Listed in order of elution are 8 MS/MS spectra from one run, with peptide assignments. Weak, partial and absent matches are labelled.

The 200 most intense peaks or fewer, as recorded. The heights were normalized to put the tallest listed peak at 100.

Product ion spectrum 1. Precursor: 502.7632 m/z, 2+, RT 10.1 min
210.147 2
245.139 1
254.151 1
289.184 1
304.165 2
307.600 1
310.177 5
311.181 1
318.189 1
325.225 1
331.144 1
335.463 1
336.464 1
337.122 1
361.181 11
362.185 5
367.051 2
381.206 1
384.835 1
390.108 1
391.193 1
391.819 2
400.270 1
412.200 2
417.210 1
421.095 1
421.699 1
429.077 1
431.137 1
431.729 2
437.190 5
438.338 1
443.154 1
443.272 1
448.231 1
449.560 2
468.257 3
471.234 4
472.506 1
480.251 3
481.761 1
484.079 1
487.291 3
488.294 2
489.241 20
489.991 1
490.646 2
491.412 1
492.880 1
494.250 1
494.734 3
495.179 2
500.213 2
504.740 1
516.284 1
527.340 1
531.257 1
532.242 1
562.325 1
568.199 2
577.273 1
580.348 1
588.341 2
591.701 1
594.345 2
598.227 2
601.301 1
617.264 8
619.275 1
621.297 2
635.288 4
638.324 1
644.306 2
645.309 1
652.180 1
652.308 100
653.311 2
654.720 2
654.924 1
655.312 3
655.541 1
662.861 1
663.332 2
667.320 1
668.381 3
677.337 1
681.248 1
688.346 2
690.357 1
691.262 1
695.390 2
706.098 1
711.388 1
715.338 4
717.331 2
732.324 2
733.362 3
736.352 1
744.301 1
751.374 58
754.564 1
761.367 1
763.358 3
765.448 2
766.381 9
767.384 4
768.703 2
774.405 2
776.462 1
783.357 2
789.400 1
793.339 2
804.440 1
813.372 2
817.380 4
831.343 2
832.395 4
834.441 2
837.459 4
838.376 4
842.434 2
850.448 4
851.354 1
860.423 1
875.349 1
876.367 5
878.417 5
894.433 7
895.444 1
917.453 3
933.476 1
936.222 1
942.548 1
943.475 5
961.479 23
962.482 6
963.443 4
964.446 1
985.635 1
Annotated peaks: 304.165 y2 +ER; 361.181 y3 +G; 489.241 y4 +Q; 652.308 y5 +Y; 751.374 y6 +V; 850.448 y7 +V; 933.476 y8 +T(-h2o); 254.151 b3 +AT(-h2o)V; 516.284 b5 +VY; 471.234 y4-H2O; 635.288 y5-NH3; 733.362 y6-H2O; 417.210 y7-NH3^2+; 813.372 b8-NH3; 494.250 precursor-NH3^2+; 362.185 y3 iso1; 653.311 y5 iso1
Suggested sequence: AT(-h2o)VVYQGER
Confidence: high, 90%

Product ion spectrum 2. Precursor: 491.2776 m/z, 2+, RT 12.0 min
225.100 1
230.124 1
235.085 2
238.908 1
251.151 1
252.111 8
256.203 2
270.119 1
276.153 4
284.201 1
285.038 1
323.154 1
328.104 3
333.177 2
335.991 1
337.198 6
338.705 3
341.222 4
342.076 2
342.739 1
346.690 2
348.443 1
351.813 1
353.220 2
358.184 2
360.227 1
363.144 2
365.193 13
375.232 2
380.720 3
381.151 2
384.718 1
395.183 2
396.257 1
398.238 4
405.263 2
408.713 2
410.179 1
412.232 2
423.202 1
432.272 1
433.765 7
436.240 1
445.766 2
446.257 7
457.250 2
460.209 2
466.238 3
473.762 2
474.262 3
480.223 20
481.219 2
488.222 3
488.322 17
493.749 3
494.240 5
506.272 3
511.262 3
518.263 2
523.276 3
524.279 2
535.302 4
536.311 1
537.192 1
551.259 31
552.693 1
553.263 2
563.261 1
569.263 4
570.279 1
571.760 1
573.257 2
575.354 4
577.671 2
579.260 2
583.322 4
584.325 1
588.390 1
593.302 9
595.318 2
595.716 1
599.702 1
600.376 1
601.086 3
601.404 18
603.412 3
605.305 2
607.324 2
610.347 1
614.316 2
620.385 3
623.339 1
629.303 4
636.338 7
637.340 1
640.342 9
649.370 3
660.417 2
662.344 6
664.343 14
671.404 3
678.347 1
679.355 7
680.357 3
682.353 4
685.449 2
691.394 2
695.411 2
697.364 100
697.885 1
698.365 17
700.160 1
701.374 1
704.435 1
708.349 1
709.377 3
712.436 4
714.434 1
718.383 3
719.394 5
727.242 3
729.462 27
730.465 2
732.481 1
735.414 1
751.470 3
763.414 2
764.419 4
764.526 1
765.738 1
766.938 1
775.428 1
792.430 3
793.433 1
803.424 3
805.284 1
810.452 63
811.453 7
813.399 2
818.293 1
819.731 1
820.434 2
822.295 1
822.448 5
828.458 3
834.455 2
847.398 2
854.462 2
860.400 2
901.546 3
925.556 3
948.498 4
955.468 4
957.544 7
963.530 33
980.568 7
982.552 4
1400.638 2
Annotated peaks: 375.232 y3 +VTR; 488.322 y4 +I; 601.404 y5 +L; 729.462 y6 +Q; 433.765 y7^2+ +H; 381.151 b3 +N(deam)HQ; 494.240 b4 +L; 607.324 b5 +I; 712.436 y6-NH3; 235.085 b2-H2O; 363.144 b3-H2O; 225.100 a2; 466.238 a4; 730.465 y6 iso1
Suggested sequence: N(deam)HQLIVTR
Confidence: low, 45%
Alternative assignments: other [low, 55%]

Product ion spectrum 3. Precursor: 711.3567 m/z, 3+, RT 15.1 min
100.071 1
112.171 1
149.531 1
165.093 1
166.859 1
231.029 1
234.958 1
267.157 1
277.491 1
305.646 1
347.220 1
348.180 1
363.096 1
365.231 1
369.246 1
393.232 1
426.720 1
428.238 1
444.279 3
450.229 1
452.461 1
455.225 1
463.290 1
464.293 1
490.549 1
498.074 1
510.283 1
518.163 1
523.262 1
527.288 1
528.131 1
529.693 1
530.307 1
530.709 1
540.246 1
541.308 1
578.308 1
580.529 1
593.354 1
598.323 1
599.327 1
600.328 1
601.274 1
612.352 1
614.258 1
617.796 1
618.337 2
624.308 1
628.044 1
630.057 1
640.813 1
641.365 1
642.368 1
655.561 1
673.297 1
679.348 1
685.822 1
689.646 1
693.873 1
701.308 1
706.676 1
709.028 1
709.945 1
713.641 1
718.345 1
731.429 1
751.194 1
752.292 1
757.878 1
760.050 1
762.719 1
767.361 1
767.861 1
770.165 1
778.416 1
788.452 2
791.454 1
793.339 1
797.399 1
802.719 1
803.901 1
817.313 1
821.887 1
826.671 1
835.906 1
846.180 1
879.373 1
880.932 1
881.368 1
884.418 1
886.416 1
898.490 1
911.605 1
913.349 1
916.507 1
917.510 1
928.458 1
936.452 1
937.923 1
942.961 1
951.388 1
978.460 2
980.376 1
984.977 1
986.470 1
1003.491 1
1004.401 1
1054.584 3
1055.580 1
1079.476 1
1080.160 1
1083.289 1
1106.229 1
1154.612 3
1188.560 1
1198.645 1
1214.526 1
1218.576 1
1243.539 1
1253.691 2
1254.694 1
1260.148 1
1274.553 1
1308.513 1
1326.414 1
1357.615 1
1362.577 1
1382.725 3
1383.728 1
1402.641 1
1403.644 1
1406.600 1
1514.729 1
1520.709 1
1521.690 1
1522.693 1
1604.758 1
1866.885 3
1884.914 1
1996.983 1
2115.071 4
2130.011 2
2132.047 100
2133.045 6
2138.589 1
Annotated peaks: 444.279 y4; 618.337 y6 +SS; 731.429 y7 +L; 788.452 y8 +G; 916.507 y9 +Q; 527.288 y10^2+ +H; 1154.612 y11 +T; 1253.691 y12 +V; 1382.725 y13 +E; 767.361 y14^2+ +C(triox); 1604.758 y15 +A; 884.418 y16^2+ +Y; 1866.885 y17 +V; 365.231 b3 +HKV; 599.327 b5 +YA; 879.373 b7 +C(triox)E; 1079.476 b9 +VT; 540.246 b9^2+; 701.308 b12^2+ +HQG; 1514.729 b13 +L; 1884.914 b17; 942.961 b17^2+; 898.490 y9-H2O; 347.220 b3-H2O; 510.283 b4-H2O; 984.977 b18-NH3^2+; 2132.047 precursor; 600.328 b5 iso1; 767.861 y14^2+ iso1; 917.510 y9 iso1; 1254.694 y12 iso1; 1383.728 y13 iso1; 2133.045 precursor iso1
Suggested sequence: HKVYAC(triox)EVTHQGLSSPVTK
Confidence: very low, 35%
Alternative assignments: other [moderate, 65%]

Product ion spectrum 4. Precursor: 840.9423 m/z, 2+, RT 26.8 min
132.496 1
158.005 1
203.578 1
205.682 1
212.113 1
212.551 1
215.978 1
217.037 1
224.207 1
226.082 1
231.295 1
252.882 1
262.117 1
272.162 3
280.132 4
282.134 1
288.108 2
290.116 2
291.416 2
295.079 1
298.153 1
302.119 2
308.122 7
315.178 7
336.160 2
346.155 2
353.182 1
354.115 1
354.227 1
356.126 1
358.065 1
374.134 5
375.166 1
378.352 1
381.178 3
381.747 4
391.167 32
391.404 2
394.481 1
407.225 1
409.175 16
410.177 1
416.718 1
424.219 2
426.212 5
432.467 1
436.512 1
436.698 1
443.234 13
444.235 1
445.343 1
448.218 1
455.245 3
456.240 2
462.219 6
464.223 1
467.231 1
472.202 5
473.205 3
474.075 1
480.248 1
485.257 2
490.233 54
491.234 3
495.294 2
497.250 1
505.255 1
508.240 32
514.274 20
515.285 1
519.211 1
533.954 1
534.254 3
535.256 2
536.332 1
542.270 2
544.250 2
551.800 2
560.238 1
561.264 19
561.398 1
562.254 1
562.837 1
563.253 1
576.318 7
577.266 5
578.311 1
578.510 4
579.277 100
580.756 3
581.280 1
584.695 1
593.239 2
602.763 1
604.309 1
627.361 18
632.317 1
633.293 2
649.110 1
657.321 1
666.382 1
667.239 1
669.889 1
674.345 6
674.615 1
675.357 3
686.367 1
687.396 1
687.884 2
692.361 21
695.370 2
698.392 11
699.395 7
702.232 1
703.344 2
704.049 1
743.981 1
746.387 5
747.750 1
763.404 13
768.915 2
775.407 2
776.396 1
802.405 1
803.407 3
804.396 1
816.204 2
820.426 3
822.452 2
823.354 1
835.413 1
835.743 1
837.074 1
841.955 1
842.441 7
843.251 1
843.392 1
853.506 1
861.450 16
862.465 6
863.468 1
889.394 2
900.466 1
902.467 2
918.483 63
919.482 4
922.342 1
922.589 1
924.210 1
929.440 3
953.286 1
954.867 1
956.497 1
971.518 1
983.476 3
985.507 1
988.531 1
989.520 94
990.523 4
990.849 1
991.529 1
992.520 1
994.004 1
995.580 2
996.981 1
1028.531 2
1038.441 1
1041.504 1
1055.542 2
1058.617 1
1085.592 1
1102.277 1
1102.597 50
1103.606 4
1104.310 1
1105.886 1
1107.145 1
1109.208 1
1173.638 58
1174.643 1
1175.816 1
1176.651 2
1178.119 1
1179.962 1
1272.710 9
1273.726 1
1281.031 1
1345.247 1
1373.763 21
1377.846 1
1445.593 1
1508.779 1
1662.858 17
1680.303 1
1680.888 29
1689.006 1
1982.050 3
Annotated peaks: nothing assigned
Suggested sequence: not identified

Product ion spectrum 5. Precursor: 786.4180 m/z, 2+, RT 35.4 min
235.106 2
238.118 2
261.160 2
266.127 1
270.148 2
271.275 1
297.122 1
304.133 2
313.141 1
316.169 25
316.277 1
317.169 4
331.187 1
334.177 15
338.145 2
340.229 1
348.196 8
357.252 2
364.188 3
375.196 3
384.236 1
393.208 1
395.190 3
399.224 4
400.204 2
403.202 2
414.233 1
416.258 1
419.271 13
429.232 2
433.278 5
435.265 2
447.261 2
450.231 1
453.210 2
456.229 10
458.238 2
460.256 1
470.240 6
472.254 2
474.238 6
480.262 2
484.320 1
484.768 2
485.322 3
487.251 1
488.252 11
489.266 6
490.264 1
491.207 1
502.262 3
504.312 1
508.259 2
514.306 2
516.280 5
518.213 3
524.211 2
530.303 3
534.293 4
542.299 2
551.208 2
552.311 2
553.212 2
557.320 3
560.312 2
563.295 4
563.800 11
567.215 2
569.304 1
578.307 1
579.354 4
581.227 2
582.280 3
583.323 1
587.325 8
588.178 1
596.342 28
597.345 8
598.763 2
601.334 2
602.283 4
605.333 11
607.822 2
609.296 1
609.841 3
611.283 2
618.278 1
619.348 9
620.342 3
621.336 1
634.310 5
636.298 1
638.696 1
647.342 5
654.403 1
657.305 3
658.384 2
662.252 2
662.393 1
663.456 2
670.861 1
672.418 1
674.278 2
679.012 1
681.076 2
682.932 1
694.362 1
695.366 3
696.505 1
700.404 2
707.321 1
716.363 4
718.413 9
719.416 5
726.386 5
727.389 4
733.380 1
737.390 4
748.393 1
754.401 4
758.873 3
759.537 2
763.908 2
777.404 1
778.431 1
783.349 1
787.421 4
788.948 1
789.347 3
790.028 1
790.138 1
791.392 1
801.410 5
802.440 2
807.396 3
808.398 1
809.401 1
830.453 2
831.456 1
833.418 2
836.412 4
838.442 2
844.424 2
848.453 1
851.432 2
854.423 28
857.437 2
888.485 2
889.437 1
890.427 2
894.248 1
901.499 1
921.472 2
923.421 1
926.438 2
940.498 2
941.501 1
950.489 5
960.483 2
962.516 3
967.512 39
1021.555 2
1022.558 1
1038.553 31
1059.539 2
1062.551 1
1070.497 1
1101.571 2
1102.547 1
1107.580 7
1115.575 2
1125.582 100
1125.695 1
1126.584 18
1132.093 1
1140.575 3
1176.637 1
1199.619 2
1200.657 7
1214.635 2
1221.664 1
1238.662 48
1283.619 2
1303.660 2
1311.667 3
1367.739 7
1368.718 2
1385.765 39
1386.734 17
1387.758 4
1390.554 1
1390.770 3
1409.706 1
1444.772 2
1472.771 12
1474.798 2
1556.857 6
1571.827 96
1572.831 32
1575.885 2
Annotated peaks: 433.278 y3 +TK(cam)K; 596.342 y4 +Y; 854.423 y6 +EE; 967.512 y7 +L; 1038.553 y8 +A; 1125.582 y9 +S; 563.295 y9^2+; 1238.662 y10 +L; 1472.771 y12 +SF; 334.177 b3 +VSF; 447.261 b4 +L; 534.293 b5 +S; 605.333 b6 +A; 718.413 b7 +L; 836.412 y6-H2O; 950.489 y7-NH3; 1107.580 y9-H2O; 1368.718 y11-NH3; 316.169 b3-H2O; 516.280 b5-H2O; 587.325 b6-H2O; 700.404 b7-H2O; 1571.827 precursor; 235.106 internal SF; 261.160 internal FL; 317.169 b3-H2O iso1; 597.345 y4 iso1; 719.416 b7 iso1; 1126.584 y9 iso1; 1572.831 precursor iso1
Suggested sequence: VSFLSALEEYTK(cam)K
Confidence: moderate, 65%
Alternative assignments: VSFLSALEEYTKK(cam) [very low, 5%]; other [very low, 30%]
The doubt is over which residue is modified.

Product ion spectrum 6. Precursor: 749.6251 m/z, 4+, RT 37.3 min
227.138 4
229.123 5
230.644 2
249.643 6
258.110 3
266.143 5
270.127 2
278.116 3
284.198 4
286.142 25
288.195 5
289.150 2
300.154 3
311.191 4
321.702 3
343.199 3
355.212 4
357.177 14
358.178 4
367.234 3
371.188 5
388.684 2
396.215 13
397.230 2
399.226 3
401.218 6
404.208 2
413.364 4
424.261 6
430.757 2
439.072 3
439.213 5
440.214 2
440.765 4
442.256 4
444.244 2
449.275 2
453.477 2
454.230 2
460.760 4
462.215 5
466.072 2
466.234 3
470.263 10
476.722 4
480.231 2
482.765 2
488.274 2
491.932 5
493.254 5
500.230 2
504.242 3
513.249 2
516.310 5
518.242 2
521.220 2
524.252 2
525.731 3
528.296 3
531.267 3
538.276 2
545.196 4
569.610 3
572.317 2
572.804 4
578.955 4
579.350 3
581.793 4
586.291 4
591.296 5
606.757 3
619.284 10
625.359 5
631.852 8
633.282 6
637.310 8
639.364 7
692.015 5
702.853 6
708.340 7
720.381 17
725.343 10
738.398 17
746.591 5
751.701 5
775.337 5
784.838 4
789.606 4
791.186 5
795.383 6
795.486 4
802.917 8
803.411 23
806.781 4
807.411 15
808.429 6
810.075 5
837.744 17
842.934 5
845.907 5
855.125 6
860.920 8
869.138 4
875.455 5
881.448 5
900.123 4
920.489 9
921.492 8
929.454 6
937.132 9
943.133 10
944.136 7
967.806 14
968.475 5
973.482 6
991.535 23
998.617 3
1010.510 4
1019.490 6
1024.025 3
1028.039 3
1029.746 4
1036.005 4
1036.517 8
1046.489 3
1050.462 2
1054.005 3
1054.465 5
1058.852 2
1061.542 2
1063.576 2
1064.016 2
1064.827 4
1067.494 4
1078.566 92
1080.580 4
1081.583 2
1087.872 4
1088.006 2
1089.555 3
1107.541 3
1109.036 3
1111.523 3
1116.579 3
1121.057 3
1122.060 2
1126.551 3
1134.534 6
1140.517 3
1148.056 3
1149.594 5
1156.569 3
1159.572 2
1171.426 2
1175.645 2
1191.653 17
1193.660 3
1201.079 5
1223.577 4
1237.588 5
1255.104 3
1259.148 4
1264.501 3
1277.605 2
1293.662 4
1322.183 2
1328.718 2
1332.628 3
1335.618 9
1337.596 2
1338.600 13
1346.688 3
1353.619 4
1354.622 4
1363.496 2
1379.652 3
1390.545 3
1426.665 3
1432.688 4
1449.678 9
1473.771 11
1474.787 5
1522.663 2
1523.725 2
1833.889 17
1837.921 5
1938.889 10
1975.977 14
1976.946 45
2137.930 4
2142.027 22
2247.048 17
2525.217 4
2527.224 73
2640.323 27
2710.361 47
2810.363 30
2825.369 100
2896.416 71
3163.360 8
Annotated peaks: 355.212 y3 +AHK; 720.381 y6 +DLH; 807.411 y7 +S; 404.208 y7^2+; 920.489 y8 +L; 460.760 y8^2+; 991.535 y9 +A; 1078.566 y10 +S; 1191.653 y11 +L; 631.852 y12^2+ +A; 1473.771 y14 +PN; 491.932 y14^3+; 802.917 y15^2+ +M; 2710.361 y26; 2825.369 y27 +D; 2896.416 y28 +A; 286.142 b3 +VAD; 357.177 b4 +A; 470.263 b5 +L; 1522.663 b15; 1061.542 y10-NH3; 531.267 y10-NH3^2+; 1255.104 y24-NH3^2+; 1346.688 y26-H2O^2+; 258.110 internal ADA; 300.154 internal DAL; 343.199 internal ALSA; 358.178 b4 iso1; 921.492 y8 iso1; 1474.787 y14 iso1
Suggested sequence: VADALTN(-nh3)AVAH(ox)VDDMPNALSALSDLHAHK
Confidence: very low, 15%
Alternative assignments: VADALTN(-nh3)AVAHVDDM(ox)PNALSALSDLHAHK [very low, 15%]; VADALTNAVAHVDDM(ox)PN(-nh3)ALSALSDLHAHK [very low, 5%]; other [moderate, 65%]
The doubt is over which residue is modified.

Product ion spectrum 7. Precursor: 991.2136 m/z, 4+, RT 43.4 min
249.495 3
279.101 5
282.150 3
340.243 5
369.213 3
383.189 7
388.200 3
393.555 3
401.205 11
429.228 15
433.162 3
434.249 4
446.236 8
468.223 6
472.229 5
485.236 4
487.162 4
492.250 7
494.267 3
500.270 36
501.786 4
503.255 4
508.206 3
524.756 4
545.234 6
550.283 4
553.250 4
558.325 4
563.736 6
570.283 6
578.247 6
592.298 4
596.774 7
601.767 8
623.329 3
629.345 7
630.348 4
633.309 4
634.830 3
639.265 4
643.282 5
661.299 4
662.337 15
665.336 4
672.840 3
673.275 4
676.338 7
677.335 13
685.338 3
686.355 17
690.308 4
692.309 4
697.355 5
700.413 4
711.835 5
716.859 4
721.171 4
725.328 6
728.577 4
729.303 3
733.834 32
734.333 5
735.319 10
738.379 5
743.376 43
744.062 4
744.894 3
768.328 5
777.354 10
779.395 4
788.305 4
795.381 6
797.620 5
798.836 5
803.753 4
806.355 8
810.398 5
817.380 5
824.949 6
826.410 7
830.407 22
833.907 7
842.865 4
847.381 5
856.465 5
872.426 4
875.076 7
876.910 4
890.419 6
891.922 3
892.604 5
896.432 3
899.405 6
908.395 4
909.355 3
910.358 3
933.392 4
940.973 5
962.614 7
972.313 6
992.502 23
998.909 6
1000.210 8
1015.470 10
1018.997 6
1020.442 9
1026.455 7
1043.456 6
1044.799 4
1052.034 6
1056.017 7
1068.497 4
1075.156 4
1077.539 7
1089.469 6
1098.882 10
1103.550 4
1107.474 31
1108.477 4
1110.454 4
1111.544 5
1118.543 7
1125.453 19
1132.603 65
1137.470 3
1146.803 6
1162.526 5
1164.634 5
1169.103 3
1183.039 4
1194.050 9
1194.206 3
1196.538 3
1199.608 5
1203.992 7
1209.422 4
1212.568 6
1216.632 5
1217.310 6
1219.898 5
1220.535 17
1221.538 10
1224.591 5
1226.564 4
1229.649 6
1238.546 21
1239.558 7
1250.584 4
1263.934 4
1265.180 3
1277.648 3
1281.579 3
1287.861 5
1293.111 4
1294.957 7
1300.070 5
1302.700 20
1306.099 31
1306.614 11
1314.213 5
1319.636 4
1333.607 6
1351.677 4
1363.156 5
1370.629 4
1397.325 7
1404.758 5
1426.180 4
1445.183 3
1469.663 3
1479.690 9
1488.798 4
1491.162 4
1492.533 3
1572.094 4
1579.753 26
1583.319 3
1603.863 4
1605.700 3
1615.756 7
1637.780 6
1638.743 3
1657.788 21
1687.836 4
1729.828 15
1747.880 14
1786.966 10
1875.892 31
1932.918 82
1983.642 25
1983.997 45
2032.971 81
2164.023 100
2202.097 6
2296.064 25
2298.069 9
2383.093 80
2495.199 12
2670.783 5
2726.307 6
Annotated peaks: 446.236 y4; 1229.649 y11; 672.840 y12^2+ +D; 1657.788 y15 +PDT; 1875.892 y17 +FA; 1932.918 y18 +G; 2296.064 y21 +MMT; 2383.093 y22 +S; 1306.099 y24^2+ +DI; 735.319 b6; 806.355 b7 +A; 1125.453 b10 +TMS; 1238.546 b11 +I; 733.834 b13^2+ +LD; 1579.753 b14 +I; 833.907 b15^2+ +S; 899.405 b16^2+ +M; 1015.470 b18^2+ +MT; 1183.039 y22-H2O^2+; 1107.474 b10-H2O; 1220.535 b11-H2O; 1333.607 b12-H2O; 725.328 b13-NH3^2+; 890.419 b16-H2O^2+; 734.333 b13^2+ iso1; 1108.477 b10-H2O iso1; 1221.538 b11-H2O iso1; 1239.558 b11 iso1
Suggested sequence: YRGDQDATMSILDISMMTGFAPDTDDLKQLAN(deam)GVDR
Confidence: moderate, 80%
Alternative assignments: YRGDQDATMSILDISMMTGFAPDTDDLKQ(deam)LANGVDR [very low, 5%]
The doubt is over which residue is modified.

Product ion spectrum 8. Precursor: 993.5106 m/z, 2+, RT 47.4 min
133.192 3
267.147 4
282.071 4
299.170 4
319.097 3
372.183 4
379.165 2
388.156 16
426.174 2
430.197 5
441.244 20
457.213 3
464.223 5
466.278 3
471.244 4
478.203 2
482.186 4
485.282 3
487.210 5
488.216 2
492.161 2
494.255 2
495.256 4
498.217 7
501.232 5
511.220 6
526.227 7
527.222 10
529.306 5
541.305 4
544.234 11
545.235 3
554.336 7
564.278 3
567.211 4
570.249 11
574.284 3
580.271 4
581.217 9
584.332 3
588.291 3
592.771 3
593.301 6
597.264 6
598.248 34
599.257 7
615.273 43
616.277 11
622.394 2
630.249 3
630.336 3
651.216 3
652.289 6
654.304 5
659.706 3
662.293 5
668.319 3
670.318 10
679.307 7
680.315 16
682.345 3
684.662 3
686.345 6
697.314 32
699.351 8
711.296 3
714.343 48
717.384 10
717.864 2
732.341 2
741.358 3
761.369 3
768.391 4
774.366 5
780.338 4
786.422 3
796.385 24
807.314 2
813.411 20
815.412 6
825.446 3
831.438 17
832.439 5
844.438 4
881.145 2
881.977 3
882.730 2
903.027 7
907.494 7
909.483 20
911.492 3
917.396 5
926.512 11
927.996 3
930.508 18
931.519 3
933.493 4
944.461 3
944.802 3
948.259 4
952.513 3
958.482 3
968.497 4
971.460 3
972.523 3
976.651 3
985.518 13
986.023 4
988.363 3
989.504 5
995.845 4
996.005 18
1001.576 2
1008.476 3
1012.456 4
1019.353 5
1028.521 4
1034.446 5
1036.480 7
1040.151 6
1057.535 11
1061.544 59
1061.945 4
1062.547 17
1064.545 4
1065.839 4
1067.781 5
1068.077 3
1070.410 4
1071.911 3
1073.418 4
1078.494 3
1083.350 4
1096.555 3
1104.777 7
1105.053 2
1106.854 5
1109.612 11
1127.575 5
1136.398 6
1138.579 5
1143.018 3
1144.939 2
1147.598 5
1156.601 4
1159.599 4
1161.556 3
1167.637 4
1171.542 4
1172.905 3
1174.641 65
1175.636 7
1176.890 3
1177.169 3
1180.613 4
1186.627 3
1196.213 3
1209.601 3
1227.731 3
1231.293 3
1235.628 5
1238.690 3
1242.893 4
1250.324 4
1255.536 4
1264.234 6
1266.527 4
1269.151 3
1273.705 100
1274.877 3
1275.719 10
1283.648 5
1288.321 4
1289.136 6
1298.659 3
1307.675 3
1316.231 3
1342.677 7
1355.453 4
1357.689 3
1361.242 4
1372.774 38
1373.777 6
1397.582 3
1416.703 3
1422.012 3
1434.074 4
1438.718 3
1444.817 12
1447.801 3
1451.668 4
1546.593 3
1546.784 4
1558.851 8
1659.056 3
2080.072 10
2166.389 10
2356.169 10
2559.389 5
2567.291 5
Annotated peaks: nothing assigned
Suggested sequence: not identified

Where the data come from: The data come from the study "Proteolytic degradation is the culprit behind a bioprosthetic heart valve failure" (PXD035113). The sample was prepared from Homo sapiens. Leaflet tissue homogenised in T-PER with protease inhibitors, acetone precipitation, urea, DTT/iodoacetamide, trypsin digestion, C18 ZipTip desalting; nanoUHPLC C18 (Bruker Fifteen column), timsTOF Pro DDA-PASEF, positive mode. The enzyme used for digestion was trypsin.